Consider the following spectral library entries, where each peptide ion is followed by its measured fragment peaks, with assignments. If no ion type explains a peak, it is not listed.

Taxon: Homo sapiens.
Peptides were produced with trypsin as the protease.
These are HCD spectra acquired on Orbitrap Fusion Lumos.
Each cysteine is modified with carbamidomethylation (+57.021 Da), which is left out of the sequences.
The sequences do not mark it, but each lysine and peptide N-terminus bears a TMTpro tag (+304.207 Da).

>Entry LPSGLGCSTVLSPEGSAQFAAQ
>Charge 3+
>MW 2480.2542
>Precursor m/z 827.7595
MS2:
120.081 → 148 F immonium
147.076 → 504 y1
200.103 → 70 y2-H2O
201.087 → 144 y2-NH3
218.113 → 375 y2
284.124 → 163 int. PEG
287.134 → 38 int. SAQ
289.150 → 69 y3
305.214 → 47 whole tag
347.171 → 123 int. AQF
371.156 → 89 int. SPEG
390.303 → 86 a1
412.219 → 59 int. PSGLG
418.207 → 38 y4-H2O
418.299 → 999 b1
436.219 → 58 y4
442.193 → 45 int. PEGSA
570.252 → 238 int. PEGSAQ
572.250 → 71 int. PSGLGC
602.382 → 138 b3
659.405 → 626 b4
772.488 → 563 b5
829.510 → 589 b6
989.540 → 221 b7
1005.461 → 138 y10
1058.561 → 46 b8-H2O
1076.573 → 65 b8
1092.496 → 48 y11
1093.500 → 50 y11 isotope
1159.609 → 213 b9-H2O
1177.619 → 102 b9
1178.620 → 110 b9 isotope
1276.689 → 175 b10
1389.771 → 139 b11
1458.794 → 38 b12-H2O
1459.792 → 42 b12-H2O isotope
1476.801 → 103 b12
1477.808 → 119 b12 isotope
$$$$
Probability: 99%

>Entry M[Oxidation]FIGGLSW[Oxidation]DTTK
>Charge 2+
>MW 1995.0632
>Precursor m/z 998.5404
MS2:
305.214 → 160 whole tag
451.321 → 197 y1
452.250 → 88 b1
535.319 → 147 b2-CH4SO
552.369 → 93 y2
599.319 → 119 b2
648.406 → 132 b3-CH4SO
653.416 → 307 y3
684.412 → 51 a3
705.426 → 69 b4-CH4SO
712.402 → 129 b3
768.444 → 108 y4
875.532 → 86 b6-CH4SO
939.533 → 55 b6
962.561 → 62 b7-CH4SO
966.541 → 999 precursor-CH4SO++
970.513 → 82 y5
989.537 → 72 precursor-H2O++
1057.547 → 231 y6
1170.635 → 65 y7
1227.647 → 70 y8
1279.664 → 133 b9-CH4SO
1284.674 → 240 y9
1397.753 → 122 y10
$$$$
Probability: 90%

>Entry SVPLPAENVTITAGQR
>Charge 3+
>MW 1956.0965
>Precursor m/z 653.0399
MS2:
141.102 → 133 int. PA-CO
169.097 → 147 int. PA
175.119 → 55 y1
183.149 → 19 int. PL-CO
186.087 → 12 int. GQ
186.123 → 39 int. NV-CO
187.144 → 22 int. TI-CO
211.144 → 16 int. PL
214.119 → 14 int. NV
215.138 → 12 int. TI
226.082 → 23 int. EN-H2O
244.093 → 25 int. EN
286.151 → 16 y2-NH3
297.155 → 23 int. NVT-H2O
298.139 → 212 int. PAE
305.213 → 29 whole tag
315.165 → 15 int. NVT
343.160 → 15 int. ENV
360.198 → 47 y3
379.232 → 18 int. PLPA
392.246 → 135 b1
412.182 → 212 int. PAEN
414.209 → 18 y4-NH3
431.236 → 104 y4
463.320 → 47 a2
473.305 → 70 b2-H2O
491.315 → 676 b2
511.251 → 46 int. PAENV
514.270 → 14 y5-H2O
515.260 → 14 y5-NH3
532.283 → 236 y5
588.368 → 56 b3
620.319 → 28 y12-NH3++
628.342 → 19 y6-NH3
628.833 → 31 y12++
645.367 → 186 y6
673.457 → 148 a4
701.452 → 999 b4
746.415 → 608 y7
827.473 → 16 y8-H2O
845.484 → 148 y8
869.544 → 49 b6
959.526 → 178 y9
998.585 → 53 b7
1070.560 → 15 y10-H2O
1071.546 → 45 y10-NH3
1088.569 → 113 y10
1112.630 → 19 b8
1113.627 → 21 b8 isotope
1142.581 → 36 y11-NH3
1159.607 → 101 y11
1239.631 → 47 y12-NH3
1240.638 → 49 y12-NH3 isotope
1256.657 → 95 y12
$$$$
Probability: 99%